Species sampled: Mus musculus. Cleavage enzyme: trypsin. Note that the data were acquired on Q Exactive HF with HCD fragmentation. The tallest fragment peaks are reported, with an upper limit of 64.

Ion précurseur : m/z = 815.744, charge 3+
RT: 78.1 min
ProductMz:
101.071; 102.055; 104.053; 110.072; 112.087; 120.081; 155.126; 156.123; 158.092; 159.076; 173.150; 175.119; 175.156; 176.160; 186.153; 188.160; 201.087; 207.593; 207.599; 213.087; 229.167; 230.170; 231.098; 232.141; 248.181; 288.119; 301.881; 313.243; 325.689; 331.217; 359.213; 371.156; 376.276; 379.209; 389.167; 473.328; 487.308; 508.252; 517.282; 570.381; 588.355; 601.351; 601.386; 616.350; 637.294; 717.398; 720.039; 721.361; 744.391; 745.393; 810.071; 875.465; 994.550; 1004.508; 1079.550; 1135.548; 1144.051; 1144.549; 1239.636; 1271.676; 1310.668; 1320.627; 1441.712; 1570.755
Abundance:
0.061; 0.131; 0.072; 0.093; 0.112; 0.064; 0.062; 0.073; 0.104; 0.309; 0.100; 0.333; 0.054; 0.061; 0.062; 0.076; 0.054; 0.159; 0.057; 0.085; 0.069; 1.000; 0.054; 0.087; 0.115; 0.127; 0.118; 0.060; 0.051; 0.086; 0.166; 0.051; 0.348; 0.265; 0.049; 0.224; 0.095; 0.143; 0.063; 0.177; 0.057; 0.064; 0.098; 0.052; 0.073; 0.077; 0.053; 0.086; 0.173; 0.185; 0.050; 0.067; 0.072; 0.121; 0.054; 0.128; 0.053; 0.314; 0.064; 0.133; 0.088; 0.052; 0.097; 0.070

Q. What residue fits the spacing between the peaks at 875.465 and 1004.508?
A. Between the peaks lies a gap of 129.043, matching glutamate (E), for which the residue mass is 129.043.

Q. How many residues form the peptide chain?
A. 17 residues long.

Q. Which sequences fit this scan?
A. SAETEK(tmt)EMANMK(tmt)EEFGR (99%)

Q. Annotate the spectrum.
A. 102.055 Imm-E, 104.053 Imm-M, 112.087 Imm-R-NH3, 120.081 Imm-F, 158.092 y1-NH3+, 159.076 b2+, 175.119 y1+, 230.170 intact tag, 232.141 y2+, 288.119 b3+, 371.156 b4-H2O+, 379.209 y3+, 389.167 b4+, 508.252 y4+, 588.355 TEK(tmt) internal, 616.350 EK(tmt)E internal, 637.294 y5+, 717.398 ETEK(tmt) internal, 720.039 y14+++, 721.361 y10++, 810.071 parent-NH3+++, 875.465 b6+, 994.550 y6+, 1004.508 b7+, 1079.550 y14++, 1135.548 b8+, 1239.636 y8+, 1310.668 y9+, 1320.627 b10+, 1441.712 y10+, 1570.755 y11+